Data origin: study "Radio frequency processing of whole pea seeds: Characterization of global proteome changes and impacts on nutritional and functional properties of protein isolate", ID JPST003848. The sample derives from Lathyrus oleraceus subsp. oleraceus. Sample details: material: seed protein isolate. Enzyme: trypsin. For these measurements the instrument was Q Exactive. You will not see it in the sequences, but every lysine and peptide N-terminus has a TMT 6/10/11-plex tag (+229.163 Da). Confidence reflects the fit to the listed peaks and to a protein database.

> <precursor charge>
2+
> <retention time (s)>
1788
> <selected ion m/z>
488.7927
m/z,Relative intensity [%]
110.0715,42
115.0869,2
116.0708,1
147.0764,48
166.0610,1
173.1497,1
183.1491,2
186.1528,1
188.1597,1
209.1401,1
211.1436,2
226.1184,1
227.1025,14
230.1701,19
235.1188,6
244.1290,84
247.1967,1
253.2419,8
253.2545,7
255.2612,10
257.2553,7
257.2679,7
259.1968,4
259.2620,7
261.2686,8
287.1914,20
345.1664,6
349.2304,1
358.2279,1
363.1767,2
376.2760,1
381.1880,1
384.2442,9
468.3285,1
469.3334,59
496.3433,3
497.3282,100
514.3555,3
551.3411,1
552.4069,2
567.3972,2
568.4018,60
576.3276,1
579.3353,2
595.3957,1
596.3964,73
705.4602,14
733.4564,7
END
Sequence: GPLVHPQ - 98%
Mods: only the fixed ones
Molecular formula: C42[13C]4H74N11[15N]O11
Calculated monoisotopic mass: 975.5705 Da
Mass error: +0.4 ppm
Share of listed intensity explained: 87%
Bond coverage: 6 of 6
Source protein: Legumin K (LEGK, P05693)
Residues: 338-344
Cleavage: one end was not made by the enzyme
Order not shown by the fragments: none
Labelled peaks: 497.3282 -> b3 | 244.1290 -> y2 | 596.3964 -> b4 | 568.4018 -> a4 | 469.3334 -> a3 | 147.0764 -> y1 | 110.0715 -> imm(H) | 287.1914 -> b1 | 230.1701 -> tag ion | 705.4602 -> a5 | 227.1025 -> y2-NH3 | 384.2442 -> b2 | 733.4564 -> b5 | 235.1188 -> int(HP) | 259.1968 -> a1 | 211.1436 -> int(PL) | 363.1767 -> y3-H2O | 183.1491 -> int(PL-CO) | 358.2279 -> b5-H2O^2+ | 381.1880 -> y3 | 226.1184 -> y2-H2O